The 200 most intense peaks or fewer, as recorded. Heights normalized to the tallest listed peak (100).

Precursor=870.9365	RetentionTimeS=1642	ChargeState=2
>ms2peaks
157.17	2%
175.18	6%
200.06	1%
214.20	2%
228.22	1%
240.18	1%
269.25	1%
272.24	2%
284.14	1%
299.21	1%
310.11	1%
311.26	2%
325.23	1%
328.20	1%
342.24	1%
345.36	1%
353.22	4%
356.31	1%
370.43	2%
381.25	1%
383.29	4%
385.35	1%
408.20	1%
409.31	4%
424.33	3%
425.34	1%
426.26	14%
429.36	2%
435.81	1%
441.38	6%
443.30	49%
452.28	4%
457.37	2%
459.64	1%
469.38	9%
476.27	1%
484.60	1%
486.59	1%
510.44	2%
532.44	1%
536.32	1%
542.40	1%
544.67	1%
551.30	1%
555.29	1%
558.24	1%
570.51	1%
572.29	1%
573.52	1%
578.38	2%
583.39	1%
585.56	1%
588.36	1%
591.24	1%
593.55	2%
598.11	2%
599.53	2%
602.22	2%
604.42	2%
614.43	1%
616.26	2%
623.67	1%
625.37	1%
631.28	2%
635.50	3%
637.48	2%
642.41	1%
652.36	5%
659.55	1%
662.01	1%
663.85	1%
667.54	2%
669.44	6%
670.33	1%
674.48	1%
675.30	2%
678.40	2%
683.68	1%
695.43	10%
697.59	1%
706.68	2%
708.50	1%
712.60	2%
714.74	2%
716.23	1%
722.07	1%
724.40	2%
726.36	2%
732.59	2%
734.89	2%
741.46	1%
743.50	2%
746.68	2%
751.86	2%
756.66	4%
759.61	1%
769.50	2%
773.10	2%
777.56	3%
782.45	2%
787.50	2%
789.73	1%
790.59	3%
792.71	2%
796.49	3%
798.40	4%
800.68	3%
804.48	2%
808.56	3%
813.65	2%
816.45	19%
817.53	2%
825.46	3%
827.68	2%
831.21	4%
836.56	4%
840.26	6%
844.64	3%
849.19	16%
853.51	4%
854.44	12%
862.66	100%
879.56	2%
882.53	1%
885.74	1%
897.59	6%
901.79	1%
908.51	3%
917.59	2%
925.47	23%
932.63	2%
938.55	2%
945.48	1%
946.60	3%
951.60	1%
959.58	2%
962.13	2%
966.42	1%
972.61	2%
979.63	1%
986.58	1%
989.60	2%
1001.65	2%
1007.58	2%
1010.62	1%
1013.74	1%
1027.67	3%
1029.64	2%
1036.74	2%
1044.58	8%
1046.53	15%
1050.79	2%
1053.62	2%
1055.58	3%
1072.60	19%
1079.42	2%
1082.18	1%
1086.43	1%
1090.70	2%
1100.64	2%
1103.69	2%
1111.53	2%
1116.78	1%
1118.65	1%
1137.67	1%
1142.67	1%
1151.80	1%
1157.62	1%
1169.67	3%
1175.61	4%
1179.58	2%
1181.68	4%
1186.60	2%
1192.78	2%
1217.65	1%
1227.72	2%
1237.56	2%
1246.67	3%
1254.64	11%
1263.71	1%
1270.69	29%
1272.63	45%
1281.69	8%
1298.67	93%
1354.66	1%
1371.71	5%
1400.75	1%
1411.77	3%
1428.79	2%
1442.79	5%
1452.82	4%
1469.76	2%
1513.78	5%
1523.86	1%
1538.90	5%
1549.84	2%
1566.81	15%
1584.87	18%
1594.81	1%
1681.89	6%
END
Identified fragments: 1298.67 (b12), 443.30 (y4), 1272.63 (y11), 1270.69 (a12), 925.47 (b9), 816.45 (y7), 1072.60 (b10), 1584.87 (y15), 1566.81 (b15), 1046.53 (y9), 426.26 (y4-NH3), 1254.64 (y11-H2O), 695.43 (b7), 469.38 (b5), 1044.58 (a10), 1281.69 (b12-NH3), 897.59 (a9), 175.18 (y1), 669.44 (y6), 441.38 (a5), 1371.71 (y12), 1513.78 (y14), 1538.90 (a15), 652.36 (y6-NH3), 1442.79 (y13), 798.40 (y7-H2O), 353.22 (b4-NH3), 452.28 (b5-NH3), 1175.61 (y10), 1452.82 (b14), 796.49 (b8), 908.51 (b9-NH3), 1169.67 (b11), 1055.58 (b10-NH3), 1549.84 (b15-NH3), 667.54 (a7), 817.53 (y7 M+1), 670.33 (y6 M+1)
What it could be:
1. RAAAVPETEFPEPGNR - very strong
Formula: C75H117N23O25; Mass error: -0.4 ppm; Intensity explained: 54%; Backbone bonds with an ion: 14 of 15; Order taken from the database: P13-G14

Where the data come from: Conditions of this sample: run type: fraction series; organism: Candidatus Nanohaloarchaeum antarcticus with Halorubrum lacusprofundi (enrichment co-culture); material: cells (whole cell protein extract); extract: SDS-PAGE gel slice, in-gel trypsin digest; fraction: gel slice below 52 kDa. Proteins were cut into peptides with trypsin. The instrument used was Orbitrap Fusion Lumos. Expect fragment mass errors of up to 0.5 m/z.